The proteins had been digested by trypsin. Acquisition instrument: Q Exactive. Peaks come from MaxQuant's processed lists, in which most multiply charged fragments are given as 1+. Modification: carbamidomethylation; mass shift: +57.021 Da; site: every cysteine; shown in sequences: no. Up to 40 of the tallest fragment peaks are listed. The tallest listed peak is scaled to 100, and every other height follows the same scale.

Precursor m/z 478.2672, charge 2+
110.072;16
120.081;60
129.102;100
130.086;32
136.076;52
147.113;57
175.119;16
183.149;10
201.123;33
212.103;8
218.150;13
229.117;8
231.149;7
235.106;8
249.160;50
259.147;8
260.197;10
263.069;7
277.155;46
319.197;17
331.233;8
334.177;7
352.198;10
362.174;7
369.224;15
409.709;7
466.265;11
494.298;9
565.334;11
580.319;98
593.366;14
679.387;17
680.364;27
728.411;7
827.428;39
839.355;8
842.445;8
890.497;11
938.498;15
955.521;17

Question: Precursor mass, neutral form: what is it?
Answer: 954.520 Da, found by subtracting 1.00728 from the m/z and multiplying the difference by 2.

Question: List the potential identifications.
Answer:
- KFDVFTAK 0.99

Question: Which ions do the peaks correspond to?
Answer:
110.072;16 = none
120.081;60 = imm. F
129.102;100 = y1-H2O
130.086;32 = y1-NH3
136.076;52 = none
147.113;57 = y1
175.119;16 = none
183.149;10 = none
201.123;33 = y2-NH3
212.103;8 = none
218.150;13 = y2
229.117;8 = none
231.149;7 = none
235.106;8 = none
249.160;50 = none
259.147;8 = b2-NH3
260.197;10 = none
263.069;7 = none
277.155;46 = none
319.197;17 = y3
331.233;8 = none
334.177;7 = none
352.198;10 = none
362.174;7 = none
369.224;15 = none
409.709;7 = none
466.265;11 = y4
494.298;9 = none
565.334;11 = y5
580.319;98 = none
593.366;14 = none
679.387;17 = none
680.364;27 = y6
728.411;7 = none
827.428;39 = y7
839.355;8 = none
842.445;8 = none
890.497;11 = none
938.498;15 = none
955.521;17 = parent

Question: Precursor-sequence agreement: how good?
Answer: The computed m/z is 478.2660; the error is therefore +2.5 ppm.

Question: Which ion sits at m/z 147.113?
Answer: The peak at m/z 147.113 belongs to y1, i.e. the last residue (K), charge 1+.

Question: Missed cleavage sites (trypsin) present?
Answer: 1 skipped, after K1.